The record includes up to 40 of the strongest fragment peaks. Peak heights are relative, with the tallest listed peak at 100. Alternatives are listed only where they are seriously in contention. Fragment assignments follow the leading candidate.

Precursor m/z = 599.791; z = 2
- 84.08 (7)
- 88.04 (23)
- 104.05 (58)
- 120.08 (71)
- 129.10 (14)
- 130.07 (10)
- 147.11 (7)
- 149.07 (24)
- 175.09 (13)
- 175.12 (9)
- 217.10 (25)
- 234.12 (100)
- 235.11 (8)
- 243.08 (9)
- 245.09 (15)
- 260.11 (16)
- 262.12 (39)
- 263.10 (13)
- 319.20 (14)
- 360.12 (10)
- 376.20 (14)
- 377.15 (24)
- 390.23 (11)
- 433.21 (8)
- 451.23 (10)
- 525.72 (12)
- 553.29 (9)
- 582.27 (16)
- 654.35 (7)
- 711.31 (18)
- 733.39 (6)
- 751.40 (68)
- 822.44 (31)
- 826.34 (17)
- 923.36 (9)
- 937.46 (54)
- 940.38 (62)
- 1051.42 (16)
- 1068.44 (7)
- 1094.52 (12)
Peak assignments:
- Imm-K-17, 84.08
- Imm-D, 88.04
- Imm-F, 120.08
- y1-18, 129.10
- y1, 147.11
- a2, 234.12
- internal YA, 235.11
- b2-17, 245.09
- b2, 262.12
- internal FD, 263.10
- y3, 319.20
- b3-17, 360.12
- y7^2, 376.20
- b3, 377.15
- y4, 390.23
- internal APTY, 433.21
- y5, 553.29
- y6, 654.35
- y7-18, 733.39
- y7, 751.40
- y8, 822.44
- y9, 937.46
Peptide matches:
1. NFDAPTYATAK | 0.99
Chemical formula: C54H79N13O18
Intensity explained: 62%
Bonds covered: 8 of 10
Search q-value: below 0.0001
Residues the ladder does not order: N1-F2, T9-A10
Further peaks fit a co-eluting peptide: MQNDEMFER/2 at m/z 600.25, with y1 175.12, b2 260.11, y3 451.23, y4 582.27, y5 711.31, y6 826.34, y7 940.38, y8 1068.44

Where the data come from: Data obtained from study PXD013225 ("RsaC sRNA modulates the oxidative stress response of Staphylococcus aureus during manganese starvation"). The sample originates from Staphylococcus aureus. The sample: material: cytoplasmic proteins; method: label-free nanoLC-MS/MS. The sample was digested using trypsin.